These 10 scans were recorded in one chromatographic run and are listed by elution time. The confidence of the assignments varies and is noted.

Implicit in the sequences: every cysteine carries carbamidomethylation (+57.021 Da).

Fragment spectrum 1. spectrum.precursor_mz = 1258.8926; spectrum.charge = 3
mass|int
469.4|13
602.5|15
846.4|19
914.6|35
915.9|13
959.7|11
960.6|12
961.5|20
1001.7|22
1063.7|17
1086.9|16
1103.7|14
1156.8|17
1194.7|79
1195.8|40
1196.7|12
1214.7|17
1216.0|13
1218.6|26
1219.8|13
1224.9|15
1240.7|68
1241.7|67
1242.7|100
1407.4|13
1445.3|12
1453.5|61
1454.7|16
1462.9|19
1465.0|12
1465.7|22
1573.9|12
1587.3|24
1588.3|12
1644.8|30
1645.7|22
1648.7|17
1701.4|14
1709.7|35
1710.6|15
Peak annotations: a12 = 1240.7; y26++ = 1453.5; b30++ = 1709.7; b29++ = 1644.8; y11 = 1218.6; b28++ = 1587.3; y9 = 961.5; y8 = 846.4; y15 = 1648.7; y6 = 602.5; y5-H2O = 469.4; y28++ = 1573.9
Best match: AAQN(+0.98)NEIKPTVTVEEEKEDADEDEKDEDDEPGGK
Estimated confidence: 35%
Runners-up: AAQNN(+0.98)EIKPTVTVEEEKEDADEDEKDEDDEPGGK (prob. 30%); AAQNNEIKPTVTVEEEKEDADEDEKDEDDEPGGK isolated at M+1 (prob. 20%); AAQ(+0.98)NNEIKPTVTVEEEKEDADEDEKDEDDEPGGK (prob. 5%)
A deamidated peptide is hard to tell from a heavier isotope of the unmodified one.

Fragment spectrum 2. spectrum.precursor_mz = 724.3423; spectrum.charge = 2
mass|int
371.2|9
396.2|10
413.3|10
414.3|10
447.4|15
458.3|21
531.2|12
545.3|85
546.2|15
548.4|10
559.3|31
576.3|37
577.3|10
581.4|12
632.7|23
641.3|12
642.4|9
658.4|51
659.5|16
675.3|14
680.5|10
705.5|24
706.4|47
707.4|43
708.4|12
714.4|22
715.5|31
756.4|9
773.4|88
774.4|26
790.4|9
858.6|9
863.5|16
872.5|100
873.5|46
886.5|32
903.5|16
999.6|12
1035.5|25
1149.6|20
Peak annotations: y9 = 872.5; y8 = 773.4; y6 = 545.3; y7 = 658.4; y9 iso1 = 873.5; b5 = 576.3; b8-NH3 = 886.5; parent-H2O++ = 715.5; b5-NH3 = 559.3; y8 iso1 = 774.4; y10 = 1035.5; y5 = 458.3; y11 = 1149.6; y7 iso1 = 659.5; b8 = 903.5; y6 iso1 = 546.2; b6 = 675.3; b5 iso1 = 577.3; a5 = 548.4; b4 = 413.3; b4-NH3 = 396.2; y4 = 371.2; b7 = 790.4
Best match: LANNYVDISSGSAH
Estimated confidence: 99%
Runners-up: n/a
Elemental formula: C61H94N18O23; Precursor error: -2.7 ppm; Protein match: Beta sliding clamp (dnaN, Q1DFQ6); Species: Myxococcus xanthus

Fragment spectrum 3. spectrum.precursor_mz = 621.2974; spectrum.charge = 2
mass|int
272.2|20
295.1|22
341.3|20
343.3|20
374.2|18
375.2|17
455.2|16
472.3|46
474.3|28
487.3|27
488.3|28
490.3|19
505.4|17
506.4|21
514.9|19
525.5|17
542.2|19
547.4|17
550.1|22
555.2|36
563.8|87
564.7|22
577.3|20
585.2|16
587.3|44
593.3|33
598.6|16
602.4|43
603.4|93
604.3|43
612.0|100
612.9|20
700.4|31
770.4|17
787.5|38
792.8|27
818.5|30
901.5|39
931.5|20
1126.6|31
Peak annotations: parent-H2O++ = 612.0; b10++ = 563.8; y4 = 472.3; y5 = 587.3; y8 = 901.5; y7 = 787.5; y10++ = 593.3; b10 = 1126.6; y6 = 700.4; y3 = 343.3; y2 = 272.2; b3 = 341.3; b5 = 542.2; b7 = 770.4; b4 = 455.2
Best match: GPWNSLDEARP
Estimated confidence: 99%
Runners-up: n/a
Elemental formula: C54H80N16O18; Precursor error: -2.7 ppm; Protein match: Conserved domain protein (MXAN_6050, Q1CZI8); Species: Myxococcus xanthus

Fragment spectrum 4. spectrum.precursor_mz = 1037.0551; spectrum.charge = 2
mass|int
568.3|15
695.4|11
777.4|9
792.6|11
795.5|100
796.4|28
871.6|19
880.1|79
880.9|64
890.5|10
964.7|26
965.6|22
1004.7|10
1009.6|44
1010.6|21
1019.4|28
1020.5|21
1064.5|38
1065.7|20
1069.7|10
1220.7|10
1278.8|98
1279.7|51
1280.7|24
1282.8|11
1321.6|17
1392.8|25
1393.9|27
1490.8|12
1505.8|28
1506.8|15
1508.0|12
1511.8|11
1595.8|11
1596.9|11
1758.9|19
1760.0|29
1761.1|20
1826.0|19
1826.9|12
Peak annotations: y7 = 795.5; b14 = 1278.8; y17++ = 880.1; b14 iso1 = 1279.7; b11 = 1009.6; y10 = 1064.5; y14 = 1505.8; y7 iso1 = 796.4; y13 iso1 = 1393.9; y13 = 1392.8; b11 iso1 = 1010.6; b19 = 1826.0; y17 = 1758.9; y12 = 1321.6; y14 iso1 = 1506.8; b7 = 568.3; b19 iso1 = 1826.9; b17 = 1595.8; b17 iso1 = 1596.9; y11 = 1220.7; y7-H2O = 777.4
Best match: SGGLPGVLATRPGDFGLTETK
Estimated confidence: 99%
Runners-up: n/a
Elemental formula: C91H149N25O30; Precursor error: +2.6 ppm

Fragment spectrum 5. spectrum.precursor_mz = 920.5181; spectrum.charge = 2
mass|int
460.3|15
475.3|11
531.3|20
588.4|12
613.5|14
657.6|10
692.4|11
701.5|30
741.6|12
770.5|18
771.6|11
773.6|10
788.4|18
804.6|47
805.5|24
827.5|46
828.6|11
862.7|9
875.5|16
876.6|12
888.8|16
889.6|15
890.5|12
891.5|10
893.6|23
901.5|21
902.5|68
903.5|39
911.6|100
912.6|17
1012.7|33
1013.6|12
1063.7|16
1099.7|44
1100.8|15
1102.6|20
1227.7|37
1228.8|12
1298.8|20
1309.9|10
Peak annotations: y11 = 1099.7; y12 = 1227.7; y10 = 1012.7; y7 = 701.5; y9-H2O = 893.6; a9 = 901.5; y5 = 531.3; y13 = 1298.8; y4 = 460.3; y11 iso1 = 1100.8; b6 = 613.5; b7 = 741.6; y12 iso1 = 1228.8; y10 iso1 = 1013.6; b8 = 828.6; b13 = 1309.9
Best match: LLSDLAQSTPLGLAGVER
Estimated confidence: 90%
Runners-up: n/a
Elemental formula: C80H138N22O27; Precursor error: +6.2 ppm; Protein match: Uncharacterized protein (MXAN_3953, Q1D5E0); Species: Myxococcus xanthus

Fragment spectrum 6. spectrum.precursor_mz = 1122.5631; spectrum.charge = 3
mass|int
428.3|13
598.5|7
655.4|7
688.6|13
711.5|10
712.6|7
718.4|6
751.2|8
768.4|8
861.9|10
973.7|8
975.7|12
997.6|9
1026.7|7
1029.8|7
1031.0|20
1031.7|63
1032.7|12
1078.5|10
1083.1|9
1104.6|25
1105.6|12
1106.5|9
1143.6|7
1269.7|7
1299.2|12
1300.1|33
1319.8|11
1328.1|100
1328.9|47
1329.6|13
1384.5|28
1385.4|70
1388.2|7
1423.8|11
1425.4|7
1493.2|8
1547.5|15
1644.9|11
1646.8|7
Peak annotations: y25++ = 1328.1; y26++ = 1384.5; b9-H2O = 975.7; y24++ = 1299.2; y14 = 1644.9; b6 = 711.5; b7 = 768.4; b5 = 598.5
Best match: WSPNIIGPQSGGAVENLPLHQYEAMGEIQTK isolated at M+1
Estimated confidence: 30%
Runners-up: WSPNIIGPQSGGAVEN(+0.98)LPLHQYEAMGEIQTK (prob. 10%); WSPNIIGPQSGGAVENLPLHQ(+0.98)YEAMGEIQTK (prob. 5%); WSPNIIGPQSGGAVENLPLHQYEAMGEIQ(+0.98)TK (prob. 5%)

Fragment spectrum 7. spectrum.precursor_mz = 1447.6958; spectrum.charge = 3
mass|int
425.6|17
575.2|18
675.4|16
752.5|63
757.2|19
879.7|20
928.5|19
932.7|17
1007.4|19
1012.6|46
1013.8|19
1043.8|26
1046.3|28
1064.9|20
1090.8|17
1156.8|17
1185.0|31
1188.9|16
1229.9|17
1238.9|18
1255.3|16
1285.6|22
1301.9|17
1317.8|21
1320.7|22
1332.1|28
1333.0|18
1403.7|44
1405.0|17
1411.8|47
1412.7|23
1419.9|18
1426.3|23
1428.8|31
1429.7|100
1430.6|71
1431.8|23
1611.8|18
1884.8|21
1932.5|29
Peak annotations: y24++ or y36+++ = 1332.1; b12 = 1320.7; b24++ or y12-H2O = 1317.8; y27+++ = 1007.4; b13 = 1419.9; y11 = 1188.9
Best match: AQFGGQRLGEM(+15.99)EVWAMEAYGAAYTLQEFLTVKSDDVVGR isolated at M+2
Estimated confidence: 35%
Runners-up: AQFGGQRLGEMEVWAM(+15.99)EAYGAAYTLQEFLTVKSDDVVGR isolated at M+2 (prob. 15%)
Same sequence; the site is what is uncertain.

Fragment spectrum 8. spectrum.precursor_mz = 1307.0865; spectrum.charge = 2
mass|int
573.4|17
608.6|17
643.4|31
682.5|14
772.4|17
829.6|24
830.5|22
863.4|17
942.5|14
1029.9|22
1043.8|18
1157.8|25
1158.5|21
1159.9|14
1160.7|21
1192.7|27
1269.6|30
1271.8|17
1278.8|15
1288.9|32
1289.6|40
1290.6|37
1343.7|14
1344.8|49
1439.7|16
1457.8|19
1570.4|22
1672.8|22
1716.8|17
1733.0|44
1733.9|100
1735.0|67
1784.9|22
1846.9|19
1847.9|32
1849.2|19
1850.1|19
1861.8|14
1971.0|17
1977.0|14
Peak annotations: y14 = 1733.9; y14 iso1 = 1735.0; y11 = 1344.8; y15 = 1847.9; y6 = 643.4; b10 = 1269.6; y7 = 829.6; b14 = 1784.9; y10 = 1158.5; y9 = 1043.8; b7-NH3 = 863.4; y14-NH3 = 1716.8; b15 = 1971.0; y8 = 942.5; y16 = 1977.0
Best match: IDFTCENPEYWN(+0.98)TLWAVDPNK
Estimated confidence: 95%
Runners-up: n/a
Elemental formula: C119H165N27O38S; Precursor error: +2.1 ppm; Protein match: Uncharacterized protein (MXAN_2365, Q1D9T8); Species: Myxococcus xanthus

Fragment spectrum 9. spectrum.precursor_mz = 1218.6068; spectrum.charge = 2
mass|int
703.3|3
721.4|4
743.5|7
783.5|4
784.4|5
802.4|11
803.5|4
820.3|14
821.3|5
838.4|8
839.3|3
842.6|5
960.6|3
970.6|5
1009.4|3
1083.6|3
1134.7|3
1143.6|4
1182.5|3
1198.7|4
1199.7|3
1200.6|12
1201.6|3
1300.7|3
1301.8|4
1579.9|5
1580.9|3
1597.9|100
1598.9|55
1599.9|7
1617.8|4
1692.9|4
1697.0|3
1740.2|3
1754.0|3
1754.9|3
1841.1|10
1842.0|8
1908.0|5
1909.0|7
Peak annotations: y17 = 1597.9; y17 iso1 = 1598.9; b8-H2O = 820.3; y20 = 1841.1; y20 iso1 = 1842.0; b8 = 838.4; y9 = 743.5; y10 = 842.6; b8-H2O iso1 = 821.3; y17-H2O = 1579.9; y11 = 970.6; b16 = 1692.9; b7-H2O = 721.4; y13 = 1198.7; b8 iso1 = 839.3; y18 = 1697.0; y13 iso1 = 1199.7; y12 = 1083.6; y19 iso1 = 1754.9; y19 = 1754.0
Best match: CSFTVSGVPSNTDLQVGLAAGGGLK isolated at M+1
Estimated confidence: 85%
Runners-up: n/a
Elemental formula: C104H171N29O36S; Protein match: Uncharacterized protein (MXAN_7212, Q1CW98); Species: Myxococcus xanthus

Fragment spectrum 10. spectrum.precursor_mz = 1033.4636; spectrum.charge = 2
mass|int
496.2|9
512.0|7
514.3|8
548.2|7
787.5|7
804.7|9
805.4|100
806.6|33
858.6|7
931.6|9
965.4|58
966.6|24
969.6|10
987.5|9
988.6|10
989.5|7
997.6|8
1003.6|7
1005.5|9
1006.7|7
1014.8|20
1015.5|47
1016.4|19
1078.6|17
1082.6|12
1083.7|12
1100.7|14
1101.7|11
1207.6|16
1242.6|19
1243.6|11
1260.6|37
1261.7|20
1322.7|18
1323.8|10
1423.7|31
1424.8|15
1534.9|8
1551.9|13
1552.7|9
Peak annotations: y6 = 805.4; y7 = 965.4; b11 = 1260.6; y6 iso1 = 806.6; y11 = 1423.7; y7 iso1 = 966.6; b11 iso1 = 1261.7; b11-H2O = 1242.6; y10 = 1322.7; y8 = 1078.6; y9 = 1207.6; y11 iso1 = 1424.8; b10 = 1100.7; y12 = 1551.9; b10-H2O = 1082.6; b10 iso1 = 1101.7; y10 iso1 = 1323.8; b9-H2O = 969.6; b9 = 987.5; b5 = 514.3; y4 = 548.2; b8 = 858.6; y6-H2O = 787.5
Best match: TLDALQTDELCPCNWTK isolated at M+1
Estimated confidence: 90%
Runners-up: n/a
Elemental formula: C87H137N23O31S2; Protein match: Alkyl hydroperoxide reductase C (ahpC, Q1DC07); Species: Myxococcus xanthus

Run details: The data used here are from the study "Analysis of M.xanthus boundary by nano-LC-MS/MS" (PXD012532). The sample derives from Myxococcus xanthus DK 1622. Conditions of this sample: strain: DK1622; material: colony cells from interaction zone; medium: CTT agar (1.5%); pairing: wild type with wild type (non-boundary); genotype: wild type. enzyme=trypsin. Acquired on LTQ Orbitrap Velos with CID. Fragment masses are of low resolution, good to about 0.5 m/z.